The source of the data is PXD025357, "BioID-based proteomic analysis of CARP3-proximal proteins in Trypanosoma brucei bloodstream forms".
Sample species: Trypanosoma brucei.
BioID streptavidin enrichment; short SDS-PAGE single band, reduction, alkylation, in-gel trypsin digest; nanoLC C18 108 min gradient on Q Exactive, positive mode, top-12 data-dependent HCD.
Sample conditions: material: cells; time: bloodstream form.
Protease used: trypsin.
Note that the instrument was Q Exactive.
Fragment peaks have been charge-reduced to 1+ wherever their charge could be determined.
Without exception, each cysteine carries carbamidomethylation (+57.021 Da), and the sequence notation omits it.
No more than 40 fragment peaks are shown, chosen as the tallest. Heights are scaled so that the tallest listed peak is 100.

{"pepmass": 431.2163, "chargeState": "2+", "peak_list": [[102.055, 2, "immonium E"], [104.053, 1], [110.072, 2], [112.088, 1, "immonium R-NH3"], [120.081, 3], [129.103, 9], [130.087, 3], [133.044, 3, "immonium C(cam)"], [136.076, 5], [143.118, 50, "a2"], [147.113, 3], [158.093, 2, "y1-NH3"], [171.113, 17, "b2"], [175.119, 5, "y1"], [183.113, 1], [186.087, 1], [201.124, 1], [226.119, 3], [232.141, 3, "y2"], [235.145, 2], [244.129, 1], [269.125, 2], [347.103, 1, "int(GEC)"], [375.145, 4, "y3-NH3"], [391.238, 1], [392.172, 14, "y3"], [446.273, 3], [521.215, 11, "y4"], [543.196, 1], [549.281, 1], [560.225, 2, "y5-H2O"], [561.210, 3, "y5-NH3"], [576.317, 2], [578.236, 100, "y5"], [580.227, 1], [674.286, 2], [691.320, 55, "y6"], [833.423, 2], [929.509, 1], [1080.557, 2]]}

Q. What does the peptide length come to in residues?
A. Peptide length = 8 residues.

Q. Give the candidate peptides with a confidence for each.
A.
1. GIIGECGR (prob. 99%)

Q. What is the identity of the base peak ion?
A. mz=578.236; ion=y5; description=the last 5 residues (GECGR), charge 1+

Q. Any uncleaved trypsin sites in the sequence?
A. No.